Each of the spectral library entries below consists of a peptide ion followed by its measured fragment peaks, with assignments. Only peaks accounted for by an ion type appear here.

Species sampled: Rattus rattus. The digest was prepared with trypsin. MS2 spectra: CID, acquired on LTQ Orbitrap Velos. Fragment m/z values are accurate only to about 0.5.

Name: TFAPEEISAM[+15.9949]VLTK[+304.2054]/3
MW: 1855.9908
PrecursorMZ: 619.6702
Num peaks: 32
221.2 180 a2
249.1 155 b2
276.8 43 y2(2+)
320.2 179 b3
434.3 28 y1-NH3
451.4 541 y1
452.3 68 y1+i
518.3 127 a5
535.5 126 y7(2+)
538.4 35 b10-H2O(2+)
546.4 38 b5
547.5 123 b10(2+)
552.4 999 y2
553.4 165 y2+i
653.6 223 b12(2+)
665.5 259 y3
666.5 61 y3+i
675.4 95 b6
704.1 219 b13(2+)
760.7 391 y11-H2O(2+)
764.6 84 y4
765.6 37 y4+i
769.7 230 y11(2+)
788.5 410 b7
789.5 144 b7+i
804.9 183 y12(2+)
875.5 37 b8
946.5 36 b9
1093.5 140 b10
1094.6 70 b10+i
1192.6 177 b11
1193.6 96 b11+i
Confidence: 0.99